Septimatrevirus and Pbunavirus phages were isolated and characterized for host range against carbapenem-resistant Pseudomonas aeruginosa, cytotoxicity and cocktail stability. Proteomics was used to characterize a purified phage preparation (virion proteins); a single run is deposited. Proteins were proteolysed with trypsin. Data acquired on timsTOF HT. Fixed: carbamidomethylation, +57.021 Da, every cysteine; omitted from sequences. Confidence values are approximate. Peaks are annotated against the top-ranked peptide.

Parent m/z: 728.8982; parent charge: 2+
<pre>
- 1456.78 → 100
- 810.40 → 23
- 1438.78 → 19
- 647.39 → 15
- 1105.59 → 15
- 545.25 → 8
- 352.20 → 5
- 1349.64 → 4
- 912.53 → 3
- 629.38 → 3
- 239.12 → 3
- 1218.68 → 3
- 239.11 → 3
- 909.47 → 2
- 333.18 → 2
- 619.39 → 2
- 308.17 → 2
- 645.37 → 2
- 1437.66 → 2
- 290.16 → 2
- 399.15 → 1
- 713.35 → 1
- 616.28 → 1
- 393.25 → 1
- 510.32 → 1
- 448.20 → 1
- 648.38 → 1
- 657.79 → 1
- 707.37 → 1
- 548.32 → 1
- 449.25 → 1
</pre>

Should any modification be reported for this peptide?
Yes. What should be reported: deamidation on N11.

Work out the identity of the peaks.
239.11 is b(2)+, 333.18 is y(3)+, 352.20 is b(3)+, 393.25 is PVVP internal, 399.15 is APN(deam)D internal, 448.20 is y(4)+, 449.25 is b(4)+, 545.25 is y(5)+, 548.32 is b(5)+, 616.28 is y(6)+, 619.39 is a(6)+, 629.38 is b(6)-H2O+, 647.39 is b(6)+, 713.35 is y(7)+, 810.40 is y(8)+, 909.47 is y(9)+, 912.53 is b(9)+, 1105.59 is y(11)+, 1218.68 is y(12)+, 1456.78 is parent+

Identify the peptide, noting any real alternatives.
HTLPVVPPAPN(deam)DAK (prob. 0.98)